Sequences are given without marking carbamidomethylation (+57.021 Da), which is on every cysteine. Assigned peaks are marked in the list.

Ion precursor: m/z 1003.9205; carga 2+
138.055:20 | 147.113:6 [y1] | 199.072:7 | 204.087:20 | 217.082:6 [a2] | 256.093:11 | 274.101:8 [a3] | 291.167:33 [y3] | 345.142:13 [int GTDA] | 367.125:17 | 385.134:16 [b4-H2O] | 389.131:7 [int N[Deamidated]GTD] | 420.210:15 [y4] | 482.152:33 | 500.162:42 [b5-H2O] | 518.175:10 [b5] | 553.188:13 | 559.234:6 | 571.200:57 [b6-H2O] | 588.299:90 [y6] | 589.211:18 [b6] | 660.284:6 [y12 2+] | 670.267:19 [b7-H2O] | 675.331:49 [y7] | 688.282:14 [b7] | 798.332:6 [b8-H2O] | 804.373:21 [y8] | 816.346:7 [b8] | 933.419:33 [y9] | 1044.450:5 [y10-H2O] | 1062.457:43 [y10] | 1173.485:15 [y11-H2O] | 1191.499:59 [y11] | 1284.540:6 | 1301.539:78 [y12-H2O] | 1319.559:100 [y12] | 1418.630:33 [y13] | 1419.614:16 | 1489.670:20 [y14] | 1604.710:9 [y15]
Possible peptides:
  EN[Deamidated]GTDAVQEEEESPAEGSK 95%
Calculated mass: 2005.8236 Da
Backbone bonds with an ion: 13 of 18
Taxon: Mus musculus
Measured neutral mass: 2005.826 Da
Order not fixed by the main ion series: E1-T4, P14-A15, G17-S18

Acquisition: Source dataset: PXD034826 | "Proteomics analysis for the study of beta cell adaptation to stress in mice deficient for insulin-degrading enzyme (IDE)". Sample from Mus musculus. Sample conditions: strain: NOD; material: pancreatic islets. The enzyme used for digestion was trypsin. The measurements were made on timsTOF. Fragments with a clear isotope pattern were recalculated as singly charged ions.